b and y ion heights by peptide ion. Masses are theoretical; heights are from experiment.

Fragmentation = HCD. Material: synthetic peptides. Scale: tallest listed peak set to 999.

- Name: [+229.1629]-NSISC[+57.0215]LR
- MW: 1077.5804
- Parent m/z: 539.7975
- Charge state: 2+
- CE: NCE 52
mz,INTENSITY,ion
175.119,869,y1
288.203,150,y2
344.213,480,b1
368.195,20,y6++
431.245,999,b2
448.234,50,y3
535.266,80,y4
544.329,270,b3
631.361,160,b4
735.382,40,y6
791.392,10,b5
$$$$

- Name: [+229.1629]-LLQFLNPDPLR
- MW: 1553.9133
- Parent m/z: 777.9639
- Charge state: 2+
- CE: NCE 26
mz,INTENSITY,ion
175.119,60,y1
343.254,90,b1
385.256,999,y3
456.338,60,b2
584.397,50,b3
597.336,40,y5
711.378,20,y6
731.465,30,b4
824.462,20,y7
844.549,40,b5
958.592,50,b6
971.531,20,y8
1099.589,20,y9
1170.672,280,b8
1212.674,30,y10
$$$$

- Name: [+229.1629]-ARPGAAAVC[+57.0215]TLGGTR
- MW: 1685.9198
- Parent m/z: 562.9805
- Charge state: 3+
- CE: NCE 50
mz,INTENSITY,ion
175.119,999,y1
229.158,140,b2++
276.167,90,y2
277.684,20,b3++
301.207,260,b1
306.195,100,b4++
341.714,130,b5++
377.232,390,b6++
390.210,519,y4
412.751,789,b7++
457.308,140,b2
462.285,380,b8++
503.294,350,y5
542.300,200,b9++
592.824,30,b10++
604.341,300,y6
611.383,50,b4
649.366,20,b11++
682.420,120,b5
753.457,260,b6
764.372,390,y7
824.494,350,b7
863.440,130,y8
923.562,110,b8
934.477,90,y9
1005.515,60,y10
1076.552,40,y11
1133.573,60,y12
1230.626,130,y13
$$$$

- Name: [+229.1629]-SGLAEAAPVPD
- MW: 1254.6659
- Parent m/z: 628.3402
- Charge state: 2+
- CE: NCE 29
mz,INTENSITY,ion
231.098,999,y2
427.219,50,y4
487.308,20,b3
558.345,20,b4
687.387,70,b5
758.425,120,b6
829.462,410,b7
926.514,40,b8
1025.583,330,b9
$$$$

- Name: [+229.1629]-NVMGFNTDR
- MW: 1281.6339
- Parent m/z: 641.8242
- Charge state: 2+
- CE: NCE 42
mz,INTENSITY,ion
175.119,999,y1
290.146,290,y2
344.213,490,b1
391.194,30,y3
443.282,290,b2
505.237,30,y4
574.322,140,b3
631.344,280,b4
652.305,30,y5
709.326,50,y6
778.412,100,b5
840.367,60,y7
892.455,70,b6
939.435,50,y8
1108.529,50,b8
$$$$

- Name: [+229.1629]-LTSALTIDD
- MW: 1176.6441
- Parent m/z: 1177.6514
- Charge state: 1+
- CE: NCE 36
mz,INTENSITY,ion
249.072,20,y2
343.254,490,b1
444.302,370,b2
531.334,629,b3
602.371,999,b4
715.455,589,b5
816.503,340,b6
929.587,30,b7
1044.614,90,b8
$$$$

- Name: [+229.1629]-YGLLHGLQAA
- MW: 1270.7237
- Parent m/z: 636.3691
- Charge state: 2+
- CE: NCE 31
mz,INTENSITY,ion
289.151,80,y3
393.234,40,b1
407.245,300,b5++
435.755,999,b6++
450.255,30,b2
459.256,10,y5
492.297,430,b7++
556.327,829,b8++
563.339,160,b3
591.845,300,b9++
596.315,60,y6
676.423,370,b4
813.482,160,b5
870.503,80,b6
983.588,70,b7
$$$$

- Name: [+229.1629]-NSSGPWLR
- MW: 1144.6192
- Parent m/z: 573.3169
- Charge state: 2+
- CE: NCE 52
mz,INTENSITY,ion
175.119,999,y1
288.203,50,y2
344.213,160,b1
431.245,130,b2
474.282,20,y3
518.277,200,b3
571.335,20,y4
575.299,480,b4
628.357,30,y5
672.351,20,b5
715.389,10,y6
802.421,10,y7
$$$$